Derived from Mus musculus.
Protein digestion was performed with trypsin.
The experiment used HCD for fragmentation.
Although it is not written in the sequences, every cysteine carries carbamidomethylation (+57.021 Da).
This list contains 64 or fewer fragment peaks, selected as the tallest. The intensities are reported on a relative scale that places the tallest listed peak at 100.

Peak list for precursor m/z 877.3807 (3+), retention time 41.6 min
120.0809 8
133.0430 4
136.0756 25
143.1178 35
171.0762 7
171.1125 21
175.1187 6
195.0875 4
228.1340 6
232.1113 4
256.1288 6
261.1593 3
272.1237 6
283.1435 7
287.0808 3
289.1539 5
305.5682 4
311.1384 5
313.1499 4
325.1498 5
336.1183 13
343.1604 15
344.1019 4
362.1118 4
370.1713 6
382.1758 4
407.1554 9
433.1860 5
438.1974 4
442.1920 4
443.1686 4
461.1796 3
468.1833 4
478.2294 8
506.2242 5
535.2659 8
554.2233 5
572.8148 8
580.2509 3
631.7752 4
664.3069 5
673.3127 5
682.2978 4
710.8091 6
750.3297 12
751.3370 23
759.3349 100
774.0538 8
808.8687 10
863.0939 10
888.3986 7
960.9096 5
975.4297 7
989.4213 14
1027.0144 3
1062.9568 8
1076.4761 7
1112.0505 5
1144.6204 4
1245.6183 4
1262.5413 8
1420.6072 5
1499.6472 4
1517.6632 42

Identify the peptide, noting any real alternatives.
1) AVGDYFGGSCVPGTGETSHSESLCR [99%]

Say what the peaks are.
759.3349: y14 2+, 1517.6632: y14, 143.1178: a2, 136.0756: imm. Y, 751.3370: y6, 171.1125: b2, 343.1604: b4, 989.4213: y19 2+, 336.1183: internal-GDY, 750.3297: y14-H2O 2+, 808.8687: y15 2+, 535.2659: y4, 478.2294: a5, 120.0809: imm. F, 1062.9568: y20 2+, 1262.5413: y11, 888.3986: y7, 283.1435: internal-YF-CO, 975.4297: y8, 1076.4761: y9, 272.1237: internal-VGD, 228.1340: b3, 175.1187: y1, 256.1288: internal-PGT, 710.8091: y13 2+, 311.1384: internal-YF, 506.2242: b5, 1420.6072: y13, 960.9096: y18 2+, 325.1498: b4-H2O, 664.3069: y5, 362.1118: internal-GGSC, 682.2978: y12 2+, 313.1499: internal-PGTG, 133.0430: imm. C(cam), 631.7752: y11 2+, 442.1920: internal-PGTGE, 1499.6472: y14-H2O